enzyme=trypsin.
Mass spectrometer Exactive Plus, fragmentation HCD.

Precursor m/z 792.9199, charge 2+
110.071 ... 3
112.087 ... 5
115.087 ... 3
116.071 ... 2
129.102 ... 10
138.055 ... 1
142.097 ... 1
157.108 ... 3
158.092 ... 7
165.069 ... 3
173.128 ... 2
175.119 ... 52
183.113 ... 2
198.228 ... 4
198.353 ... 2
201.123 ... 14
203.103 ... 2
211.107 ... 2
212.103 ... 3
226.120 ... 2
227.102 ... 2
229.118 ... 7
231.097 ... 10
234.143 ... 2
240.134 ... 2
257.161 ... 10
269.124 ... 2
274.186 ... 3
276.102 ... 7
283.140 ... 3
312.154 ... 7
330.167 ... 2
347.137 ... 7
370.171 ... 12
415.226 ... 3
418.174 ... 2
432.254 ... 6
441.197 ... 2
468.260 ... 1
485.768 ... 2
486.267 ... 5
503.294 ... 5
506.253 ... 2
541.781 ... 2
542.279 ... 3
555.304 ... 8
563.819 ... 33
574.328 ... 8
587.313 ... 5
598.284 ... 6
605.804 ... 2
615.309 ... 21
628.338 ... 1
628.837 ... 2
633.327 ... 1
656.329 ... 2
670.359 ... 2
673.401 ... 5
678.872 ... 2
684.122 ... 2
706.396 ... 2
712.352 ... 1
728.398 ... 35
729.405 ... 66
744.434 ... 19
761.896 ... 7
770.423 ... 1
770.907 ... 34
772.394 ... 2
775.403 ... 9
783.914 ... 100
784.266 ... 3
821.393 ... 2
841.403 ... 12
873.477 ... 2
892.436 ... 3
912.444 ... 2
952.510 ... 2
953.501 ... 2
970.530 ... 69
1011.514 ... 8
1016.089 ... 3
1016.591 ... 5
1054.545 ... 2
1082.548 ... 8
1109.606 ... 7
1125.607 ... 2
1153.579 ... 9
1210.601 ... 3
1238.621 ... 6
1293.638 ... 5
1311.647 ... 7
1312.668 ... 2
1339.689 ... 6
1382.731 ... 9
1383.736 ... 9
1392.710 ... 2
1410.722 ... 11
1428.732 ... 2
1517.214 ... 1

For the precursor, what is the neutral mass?
The m/z less the proton mass (1.00728), all multiplied by 2, is 1583.825 Da.

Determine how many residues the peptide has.
It contains 15 residues.

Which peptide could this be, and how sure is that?
EVTERPEAVAAGTVR, 99%

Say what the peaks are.
R-NH3 immonium at 112.087, y1-H2O+ at 157.108, y1-NH3+ at 158.092, y1+ at 175.119, a2+ at 201.123, TE-CO internal at 203.103, b2-H2O+ at 211.107, PE internal at 227.102, b2+ at 229.118, TE internal at 231.097, y2-NH3+ at 257.161, y2+ at 274.186, b3-H2O+ at 312.154, b3+ at 330.167, y4-NH3+ at 415.226, y4+ at 432.254, b4-H2O+ at 441.197, y10++ at 485.768, y5-NH3+ at 486.267, y5+ at 503.294, b9++ at 506.253, b10++ at 541.781, b10++ 13C at 542.279, y11-NH3++ at 555.304, y11++ at 563.819, y6+ at 574.328, a5+ at 587.313, b5-NH3+ at 598.284, b12++ at 605.804, b5+ at 615.309, y12++ at 628.338, b13++ at 656.329, y13-NH3++ at 670.359, y7+ at 673.401, y13++ at 678.872, b6+ at 712.352, y14++ at 728.398, y8+ at 744.434, parent-H2O++ at 783.914, b7+ at 841.403, y9+ at 873.477, b8+ at 912.444, y10-H2O+ at 952.510, y10-NH3+ at 953.501, y10+ at 970.530, b9+ at 1011.514, a10+ at 1054.545, b10+ at 1082.548, y11-NH3+ at 1109.606, b11+ at 1153.579, b12+ at 1210.601, b13-H2O+ at 1293.638, b13+ at 1311.647, y13-NH3+ at 1339.689, a14+ at 1382.731, a14+ 13C at 1383.736, b14-H2O+ at 1392.710, b14+ at 1410.722
Apparently also in the isolation window: M[+15.9949]QAAFQASTDNAVSK (2+), giving y2+ at 234.143, b2+ at 276.102, b3+ at 347.137, b4+ at 418.174, y8+ at 821.393, y9+ at 892.436